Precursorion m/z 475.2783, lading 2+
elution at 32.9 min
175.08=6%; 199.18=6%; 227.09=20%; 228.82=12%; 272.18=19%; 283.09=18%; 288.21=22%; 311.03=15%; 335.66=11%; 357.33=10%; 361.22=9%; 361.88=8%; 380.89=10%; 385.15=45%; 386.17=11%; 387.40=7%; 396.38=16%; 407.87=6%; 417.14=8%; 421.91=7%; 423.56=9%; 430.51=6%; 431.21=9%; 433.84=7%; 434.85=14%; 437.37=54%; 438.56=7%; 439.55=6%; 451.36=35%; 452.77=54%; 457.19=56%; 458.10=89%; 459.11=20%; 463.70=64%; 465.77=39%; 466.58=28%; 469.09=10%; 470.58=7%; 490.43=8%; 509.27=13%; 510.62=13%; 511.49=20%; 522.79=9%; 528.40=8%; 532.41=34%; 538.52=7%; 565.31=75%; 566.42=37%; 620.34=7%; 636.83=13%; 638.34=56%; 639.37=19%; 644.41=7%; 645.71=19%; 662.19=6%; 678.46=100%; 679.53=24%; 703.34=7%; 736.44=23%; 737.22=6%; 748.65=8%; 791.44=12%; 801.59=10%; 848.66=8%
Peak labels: 175.08 y1, 272.18 b3, 288.21 y2, 385.15 b4, 386.17 b4 iso1, 396.38 y6++, 451.36 y3, 465.77 precursor-H2O++, 565.31 y4, 566.42 y4 iso1, 644.41 b6-H2O, 678.46 y5, 679.53 y5 iso1, 791.44 y6
Sequence: TGLLNYIR
Confidence in the match: 99%
Modifications: none
Theoretical neutral mass: 948.5393 Da
Error: +2.9 ppm
Share of listed intensity explained: 34%
Backbone bonds with an ion: 6 of 7
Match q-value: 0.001
Order not fixed by the main ion series: T1-G2

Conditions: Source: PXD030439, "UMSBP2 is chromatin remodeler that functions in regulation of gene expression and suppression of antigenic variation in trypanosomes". Sample species: Trypanosoma brucei. Sample conditions: material: cell lysate; treatment: affinity pull-down with TbUMSBP2 bait; extract: high-salt eluate, SDS-PAGE gel band, tryptic digest. Cleavage enzyme: trypsin. Note that the data were acquired on LTQ Orbitrap with CID fragmentation. MS2 resolution: low (0.5 m/z tolerance).